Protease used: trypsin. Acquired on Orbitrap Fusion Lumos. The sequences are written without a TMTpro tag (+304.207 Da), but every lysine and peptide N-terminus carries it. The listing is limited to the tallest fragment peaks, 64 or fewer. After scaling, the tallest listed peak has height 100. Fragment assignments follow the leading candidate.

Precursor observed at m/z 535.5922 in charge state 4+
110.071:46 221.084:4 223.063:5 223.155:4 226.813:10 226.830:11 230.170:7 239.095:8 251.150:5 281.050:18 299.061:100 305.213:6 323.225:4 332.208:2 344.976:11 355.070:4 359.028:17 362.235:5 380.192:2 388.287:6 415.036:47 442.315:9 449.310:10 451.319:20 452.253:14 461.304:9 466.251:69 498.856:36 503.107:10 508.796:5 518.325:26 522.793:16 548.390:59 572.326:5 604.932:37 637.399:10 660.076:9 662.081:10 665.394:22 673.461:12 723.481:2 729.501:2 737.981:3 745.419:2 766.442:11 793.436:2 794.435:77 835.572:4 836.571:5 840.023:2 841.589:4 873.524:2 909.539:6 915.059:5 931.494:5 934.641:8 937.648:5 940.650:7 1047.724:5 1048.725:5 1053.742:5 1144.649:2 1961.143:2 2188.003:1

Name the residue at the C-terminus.
The residue is lysine (K).

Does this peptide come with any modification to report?
No reportable modification.

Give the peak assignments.
| m/z | ion |
|---|---|
| 451.319 | y(1) |
| 442.315 | y(2)^2+ |
| 498.856 | y(3)^2+ |
| 548.390 | y(4)^2+ |
| 604.932 | y(5)^2+ |
| 673.461 | y(6)^2+ |
| 449.310 | y(6)^3+ |
| 737.981 | y(7)^2+ |
| 840.023 | y(9)^2+ |
| 362.235 | b(1) |
| 461.304 | b(2) |
| 518.325 | b(3) |
| 665.394 | b(4) |
| 794.435 | b(5) |
| 931.494 | b(6) |
| 466.251 | b(6)^2+ |
| 522.793 | b(7)^2+ |
| 572.326 | b(8)^2+ |
| 637.399 | a(4) |
| 766.442 | a(5) |
| 223.155 | internal HL-28 |
| 251.150 | internal HL |
| 380.192 | internal EHL |
| 110.071 | immonium H |
| 305.213 | tag ion |

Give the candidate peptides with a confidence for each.
GVGFEHLVLKK
Match confidence: 0.99

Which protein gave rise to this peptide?
Uncharacterized protein (Bd3529, Q6MHL2), residues 13 to 23.